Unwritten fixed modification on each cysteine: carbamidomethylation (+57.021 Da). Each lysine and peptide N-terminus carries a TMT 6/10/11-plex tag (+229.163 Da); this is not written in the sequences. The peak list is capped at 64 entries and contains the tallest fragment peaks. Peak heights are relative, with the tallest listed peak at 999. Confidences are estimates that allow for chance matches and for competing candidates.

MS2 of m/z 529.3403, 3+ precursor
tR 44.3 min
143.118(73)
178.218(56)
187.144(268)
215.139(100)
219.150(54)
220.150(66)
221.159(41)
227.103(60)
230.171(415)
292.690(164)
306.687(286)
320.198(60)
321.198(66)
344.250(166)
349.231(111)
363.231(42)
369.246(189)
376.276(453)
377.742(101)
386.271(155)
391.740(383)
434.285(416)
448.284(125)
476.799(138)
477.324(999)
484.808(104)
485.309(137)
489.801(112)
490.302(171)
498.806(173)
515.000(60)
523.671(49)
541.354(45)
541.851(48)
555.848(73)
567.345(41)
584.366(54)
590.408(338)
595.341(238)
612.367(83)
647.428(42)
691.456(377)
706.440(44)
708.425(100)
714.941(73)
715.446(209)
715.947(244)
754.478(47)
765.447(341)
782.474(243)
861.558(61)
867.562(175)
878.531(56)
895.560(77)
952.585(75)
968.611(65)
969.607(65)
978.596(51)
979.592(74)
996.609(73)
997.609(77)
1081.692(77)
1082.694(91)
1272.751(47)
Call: RPELGITLTK, high, 99%
Calculated mass: 1584.9969 Da
Mass error: +1.4 ppm
Backbone bonds with an ion: 8 of 9
Protein match: Glycogenin-1 (Gyg1, Q9R062)
Location: 77-86
Taxon: Mus musculus
Observed mass: 1584.999 Da
Peak annotations: y1 (376.276), y2 (477.324), y3 (590.408), y4 (691.456), y6 (861.558), b1 (386.271), b3 (612.367), b3^2+ (306.687), b4^2+ (363.231), b5 (782.474), b5^2+ (391.740), b6 (895.560), b6^2+ (448.284), b7 (996.609), b7^2+ (498.806), b3-NH3 (595.341), b4-NH3 (708.425), b5-NH3 (765.447), b6-NH3 (878.531), b7-H2O (978.596), b7-H2O^2+ (489.801), a5 (754.478), a6 (867.562), a7 (968.611), int(IT-CO) (187.144), int(IT) (215.139), int(PE) (227.103), cleaved tag (230.171), a7 isotope (969.607), b7 isotope (997.609)

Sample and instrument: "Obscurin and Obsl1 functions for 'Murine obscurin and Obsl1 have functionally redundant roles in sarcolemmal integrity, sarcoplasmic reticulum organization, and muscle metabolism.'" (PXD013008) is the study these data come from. The analysed material came from Mus musculus. The sample: run type: fraction series; material: soleus muscle. Protease: trypsin. For these measurements the instrument was LTQ Orbitrap Elite and fragmentation was done by HCD.